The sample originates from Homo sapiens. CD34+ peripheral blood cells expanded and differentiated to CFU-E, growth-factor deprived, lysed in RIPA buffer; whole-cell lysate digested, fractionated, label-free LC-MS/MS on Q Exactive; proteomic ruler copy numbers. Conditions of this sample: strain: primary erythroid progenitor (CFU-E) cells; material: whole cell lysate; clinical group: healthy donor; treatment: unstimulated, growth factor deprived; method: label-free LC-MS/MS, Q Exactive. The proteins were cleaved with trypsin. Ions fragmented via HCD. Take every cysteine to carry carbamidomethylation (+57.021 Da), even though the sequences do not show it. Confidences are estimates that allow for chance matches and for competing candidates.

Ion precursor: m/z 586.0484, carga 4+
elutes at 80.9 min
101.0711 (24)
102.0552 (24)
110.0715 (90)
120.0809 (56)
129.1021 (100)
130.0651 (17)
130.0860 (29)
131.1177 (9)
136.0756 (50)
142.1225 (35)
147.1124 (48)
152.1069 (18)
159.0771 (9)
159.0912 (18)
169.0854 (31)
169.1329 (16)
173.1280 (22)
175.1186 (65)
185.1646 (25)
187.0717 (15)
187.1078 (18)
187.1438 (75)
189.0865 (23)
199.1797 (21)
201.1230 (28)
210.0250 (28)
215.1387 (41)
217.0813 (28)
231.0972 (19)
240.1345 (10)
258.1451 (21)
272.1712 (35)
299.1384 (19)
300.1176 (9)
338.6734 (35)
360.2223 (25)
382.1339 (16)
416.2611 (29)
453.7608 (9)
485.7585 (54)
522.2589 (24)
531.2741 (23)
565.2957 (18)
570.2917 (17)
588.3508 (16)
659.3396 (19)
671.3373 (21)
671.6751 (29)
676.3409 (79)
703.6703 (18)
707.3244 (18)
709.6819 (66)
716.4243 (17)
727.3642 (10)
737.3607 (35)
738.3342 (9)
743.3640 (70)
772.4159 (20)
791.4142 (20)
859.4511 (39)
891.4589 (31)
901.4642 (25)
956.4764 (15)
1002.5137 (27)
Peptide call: LTDTEAEKSQVHTELQDLQR
Match confidence: 99%
Mods: none | Calculated mass: 2340.1557 Da | Precursor mass error: +3.7 ppm | Bonds covered: 13 of 19 | Protein's organism: Homo sapiens | Order not fixed by the main ion series: T4-E5, A6-E7, S9-V11, Q16-D17, L18-Q19
Fragment ions:
101.0711 (24) <imm. Q>
102.0552 (24) <imm. E>
110.0715 (90) <imm. H>
120.0809 (56) <?>
129.1021 (100) <?>
130.0651 (17) <?>
130.0860 (29) <?>
131.1177 (9) <?>
136.0756 (50) <?>
142.1225 (35) <?>
147.1124 (48) <?>
152.1069 (18) <?>
159.0771 (9) <?>
159.0912 (18) <?>
169.0854 (31) <?>
169.1329 (16) <?>
173.1280 (22) <?>
175.1186 (65) <y(1)>
185.1646 (25) <?>
187.0717 (15) <?>
187.1078 (18) <?>
187.1438 (75) <a(2)>
189.0865 (23) <?>
199.1797 (21) <?>
201.1230 (28) <?>
210.0250 (28) <?>
215.1387 (41) <b(2)>
217.0813 (28) <?>
231.0972 (19) <?>
240.1345 (10) <?>
258.1451 (21) <?>
272.1712 (35) <?>
299.1384 (19) <?>
300.1176 (9) <?>
338.6734 (35) <?>
360.2223 (25) <?>
382.1339 (16) <?>
416.2611 (29) <y(3)>
453.7608 (9) <?>
485.7585 (54) <?>
522.2589 (24) <?>
531.2741 (23) <?>
565.2957 (18) <?>
570.2917 (17) <y(9)(2+)>
588.3508 (16) <?>
659.3396 (19) <y(5)>
671.3373 (21) <y(17)(3+)>
671.6751 (29) <y(17)(3+) M+1>
676.3409 (79) <?>
703.6703 (18) <?>
707.3244 (18) <?>
709.6819 (66) <y(18)(3+)>
716.4243 (17) <?>
727.3642 (10) <y(12)(2+)>
737.3607 (35) <?>
738.3342 (9) <?>
743.3640 (70) <y(19)(3+)>
772.4159 (20) <y(6)>
791.4142 (20) <y(13)(2+)>
859.4511 (39) <?>
891.4589 (31) <y(15)(2+)>
901.4642 (25) <y(7)>
956.4764 (15) <?>
1002.5137 (27) <y(8)>